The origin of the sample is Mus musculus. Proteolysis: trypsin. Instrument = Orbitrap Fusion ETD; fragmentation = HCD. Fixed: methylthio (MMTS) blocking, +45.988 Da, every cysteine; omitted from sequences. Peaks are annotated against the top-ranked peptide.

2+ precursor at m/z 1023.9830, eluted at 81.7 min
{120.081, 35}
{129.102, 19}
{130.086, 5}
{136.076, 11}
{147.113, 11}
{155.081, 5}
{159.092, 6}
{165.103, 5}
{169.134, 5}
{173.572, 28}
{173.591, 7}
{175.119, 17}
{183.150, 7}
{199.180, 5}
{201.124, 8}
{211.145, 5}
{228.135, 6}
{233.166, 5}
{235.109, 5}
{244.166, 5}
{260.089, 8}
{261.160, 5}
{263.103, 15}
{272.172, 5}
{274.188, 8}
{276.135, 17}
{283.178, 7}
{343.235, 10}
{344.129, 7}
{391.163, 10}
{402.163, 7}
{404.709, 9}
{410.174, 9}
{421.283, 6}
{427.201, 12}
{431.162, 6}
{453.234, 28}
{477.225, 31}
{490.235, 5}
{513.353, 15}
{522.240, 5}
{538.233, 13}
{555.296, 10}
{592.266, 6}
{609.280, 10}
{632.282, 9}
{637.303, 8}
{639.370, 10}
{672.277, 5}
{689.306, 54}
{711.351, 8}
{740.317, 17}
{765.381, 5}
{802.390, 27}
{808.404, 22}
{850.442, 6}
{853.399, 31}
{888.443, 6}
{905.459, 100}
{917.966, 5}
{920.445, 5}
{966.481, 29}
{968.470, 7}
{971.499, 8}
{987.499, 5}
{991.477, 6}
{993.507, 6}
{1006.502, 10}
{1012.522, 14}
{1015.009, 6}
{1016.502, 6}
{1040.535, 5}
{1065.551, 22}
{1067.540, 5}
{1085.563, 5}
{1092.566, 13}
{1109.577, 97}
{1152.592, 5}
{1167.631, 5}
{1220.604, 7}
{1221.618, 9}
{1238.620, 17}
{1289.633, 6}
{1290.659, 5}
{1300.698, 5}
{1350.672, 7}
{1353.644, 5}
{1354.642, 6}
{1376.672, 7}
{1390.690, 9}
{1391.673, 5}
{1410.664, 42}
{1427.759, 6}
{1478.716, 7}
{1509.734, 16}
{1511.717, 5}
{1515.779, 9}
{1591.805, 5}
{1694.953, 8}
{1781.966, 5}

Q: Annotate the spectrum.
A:
F immonium	120.081
y1	175.119
a2	235.109
b2	263.103
PDM internal	344.129
DFQ internal	391.163
b3	410.174
PPIL internal	421.283
y4	477.225
b4	538.233
y10(2+)	555.296
b5	637.303
y6-NH3	672.277
y6	689.306
y7	802.390
y9	1012.522
y10-NH3	1092.566
y10	1109.577
y11-H2O	1220.604
y11-H2O+i	1221.618
y11	1238.620
y12	1353.644
y12+i	1354.642
y13	1410.664
y14	1509.734

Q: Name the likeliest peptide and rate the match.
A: FDFQVGDEPPILPDMGNR
Confidence in the match: secure

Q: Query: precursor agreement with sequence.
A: The mass error is -0.1 ppm, as the calculated m/z is 1023.9831.

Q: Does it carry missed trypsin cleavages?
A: Count: 0.

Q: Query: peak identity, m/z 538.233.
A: The annotation at m/z 538.233 is b4, which stands for the first 4 residues (FDFQ), charge 1+.

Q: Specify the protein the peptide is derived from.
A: Transmembrane emp24 domain-containing protein 3 (Tmed3, Q78IS1), residues 120 to 137.